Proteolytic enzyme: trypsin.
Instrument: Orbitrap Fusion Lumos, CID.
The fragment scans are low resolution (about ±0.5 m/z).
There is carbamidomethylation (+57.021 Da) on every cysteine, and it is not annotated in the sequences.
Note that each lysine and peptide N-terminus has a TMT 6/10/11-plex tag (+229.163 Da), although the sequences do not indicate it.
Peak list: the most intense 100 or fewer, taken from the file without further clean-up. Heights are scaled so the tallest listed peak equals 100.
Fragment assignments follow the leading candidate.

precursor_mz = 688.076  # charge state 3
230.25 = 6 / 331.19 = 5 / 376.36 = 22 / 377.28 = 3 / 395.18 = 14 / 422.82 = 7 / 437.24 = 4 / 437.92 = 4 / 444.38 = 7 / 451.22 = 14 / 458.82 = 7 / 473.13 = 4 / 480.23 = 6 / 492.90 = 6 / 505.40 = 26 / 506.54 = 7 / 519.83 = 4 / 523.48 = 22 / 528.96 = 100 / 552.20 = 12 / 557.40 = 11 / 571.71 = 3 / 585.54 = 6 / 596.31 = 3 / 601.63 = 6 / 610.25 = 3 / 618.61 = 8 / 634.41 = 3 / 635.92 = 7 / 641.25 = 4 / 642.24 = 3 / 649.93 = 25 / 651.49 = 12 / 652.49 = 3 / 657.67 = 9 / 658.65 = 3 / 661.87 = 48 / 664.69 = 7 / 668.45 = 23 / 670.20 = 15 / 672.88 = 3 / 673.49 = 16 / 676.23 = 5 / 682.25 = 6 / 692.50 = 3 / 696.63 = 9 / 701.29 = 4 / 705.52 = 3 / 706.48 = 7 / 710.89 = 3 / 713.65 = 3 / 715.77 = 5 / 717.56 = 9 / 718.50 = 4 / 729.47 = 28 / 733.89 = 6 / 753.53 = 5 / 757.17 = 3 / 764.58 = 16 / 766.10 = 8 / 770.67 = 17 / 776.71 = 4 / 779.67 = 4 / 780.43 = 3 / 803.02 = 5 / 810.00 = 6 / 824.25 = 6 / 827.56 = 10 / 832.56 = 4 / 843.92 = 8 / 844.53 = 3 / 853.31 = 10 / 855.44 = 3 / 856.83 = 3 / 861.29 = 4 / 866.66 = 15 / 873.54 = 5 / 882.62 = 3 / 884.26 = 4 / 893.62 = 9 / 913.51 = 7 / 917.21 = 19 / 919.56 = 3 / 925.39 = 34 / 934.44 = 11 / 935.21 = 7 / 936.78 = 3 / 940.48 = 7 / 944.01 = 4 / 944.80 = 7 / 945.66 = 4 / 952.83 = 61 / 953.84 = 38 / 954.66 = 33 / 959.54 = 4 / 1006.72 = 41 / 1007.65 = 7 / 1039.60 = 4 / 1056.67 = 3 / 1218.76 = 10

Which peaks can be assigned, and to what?
376.36  y1 +K
523.48  y2 +F
651.49  y3 +Q
764.58  y4 +L
893.62  y5 +E
1006.72  y6 +L
1218.76  y8 +PD
753.53  y10^2 +MR
810.00  y11^2 +I
866.66  y12^2 +L
331.19  b1 +T
444.38  b2 +L
557.40  b3 +I
1056.67  b7
528.96  b7^2
585.54  b8^2 +L
649.93  b9^2 +E
706.48  b10^2 +L
770.67  b11^2 +Q
505.40  y2-H2O
634.41  y3-NH3
827.56  b5-NH3
377.28  y1 isotope
506.54  y2-H2O isotope
652.49  y3 isotope
1007.65  y6 isotope

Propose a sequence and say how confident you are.
TLIMRPDLELQFK
Confidence: 0.99

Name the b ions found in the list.
b1, b2, b3, b7, b8, b9, b10 and b11.